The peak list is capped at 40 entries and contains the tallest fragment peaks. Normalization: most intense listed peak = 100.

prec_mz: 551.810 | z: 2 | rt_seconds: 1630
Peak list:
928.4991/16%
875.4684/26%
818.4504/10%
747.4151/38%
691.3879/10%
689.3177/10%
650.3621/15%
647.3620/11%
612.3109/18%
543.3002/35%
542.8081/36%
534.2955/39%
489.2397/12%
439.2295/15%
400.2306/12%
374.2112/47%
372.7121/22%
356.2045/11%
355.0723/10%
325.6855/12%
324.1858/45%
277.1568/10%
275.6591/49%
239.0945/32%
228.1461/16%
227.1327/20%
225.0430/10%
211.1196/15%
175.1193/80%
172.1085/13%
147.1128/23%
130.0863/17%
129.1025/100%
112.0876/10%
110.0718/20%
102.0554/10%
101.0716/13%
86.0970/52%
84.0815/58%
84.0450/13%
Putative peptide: RAQPKM[+15.9949]VTR
Posterior probability: 90%
Modified residues: oxidation on M6 | Molecular formula: C45H83N17O13S | Matched intensity: 45% | Backbone bonds with an ion: 4 of 8 | Observed mass: 1101.605 Da | Stretches of unproven order: R1-A2, K5-T8
Annotated peaks: 175.12 = y1, 84.08 = imm(K-NH3), 374.21 = y6²⁺, 747.42 = y6, 542.81 = p-H2O²⁺, 543.30 = p-NH3²⁺, 875.47 = y7, 227.13 = b4²⁺, 928.50 = b8, 228.15 = b2, 211.12 = b2-NH3, 650.36 = y5, 84.05 = imm(Q-NH3), 101.07 = imm(Q), 325.69 = y5²⁺, 356.20 = b3, 112.09 = imm(R-NH3)

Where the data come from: The study covers Homo sapiens and Mus musculus. The protease here was trypsin. Recorded on Q Exactive.